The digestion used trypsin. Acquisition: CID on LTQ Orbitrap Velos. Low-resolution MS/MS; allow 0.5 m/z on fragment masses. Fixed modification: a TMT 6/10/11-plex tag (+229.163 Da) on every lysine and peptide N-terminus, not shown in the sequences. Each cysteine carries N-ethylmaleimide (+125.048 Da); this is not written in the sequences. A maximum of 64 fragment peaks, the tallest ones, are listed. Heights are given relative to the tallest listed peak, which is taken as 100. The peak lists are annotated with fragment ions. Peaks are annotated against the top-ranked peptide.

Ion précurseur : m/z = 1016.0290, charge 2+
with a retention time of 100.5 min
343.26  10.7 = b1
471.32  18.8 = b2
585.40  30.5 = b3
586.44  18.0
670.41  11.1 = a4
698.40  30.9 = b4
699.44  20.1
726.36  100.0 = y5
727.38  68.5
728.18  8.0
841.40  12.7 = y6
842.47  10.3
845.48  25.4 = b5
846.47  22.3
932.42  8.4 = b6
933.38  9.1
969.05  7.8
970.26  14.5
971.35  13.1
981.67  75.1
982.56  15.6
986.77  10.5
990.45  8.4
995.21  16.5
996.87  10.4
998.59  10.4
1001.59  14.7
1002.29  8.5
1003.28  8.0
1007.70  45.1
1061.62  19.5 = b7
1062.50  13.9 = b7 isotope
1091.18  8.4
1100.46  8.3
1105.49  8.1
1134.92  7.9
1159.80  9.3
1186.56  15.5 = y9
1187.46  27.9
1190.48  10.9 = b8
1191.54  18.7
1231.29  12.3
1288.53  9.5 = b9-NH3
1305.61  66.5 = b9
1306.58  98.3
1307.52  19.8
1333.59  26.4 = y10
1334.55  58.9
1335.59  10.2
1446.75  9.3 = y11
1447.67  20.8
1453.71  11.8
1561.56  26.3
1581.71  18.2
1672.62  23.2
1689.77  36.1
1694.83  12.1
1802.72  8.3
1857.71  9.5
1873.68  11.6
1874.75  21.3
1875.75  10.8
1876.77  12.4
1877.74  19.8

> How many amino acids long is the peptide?
14 residues in total.

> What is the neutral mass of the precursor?
A neutral mass of 2030.043 Da follows from (m/z − 1.00728) × 2.

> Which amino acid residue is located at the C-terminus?
Arginine, R.

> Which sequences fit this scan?
IQNIFSEEDFQLYR
Reliability: 99%
Other possibilities: none

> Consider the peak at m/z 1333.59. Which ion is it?
At m/z 1333.59: y10, corresponding to the last 10 residues (FSEEDFQLYR), charge 1+.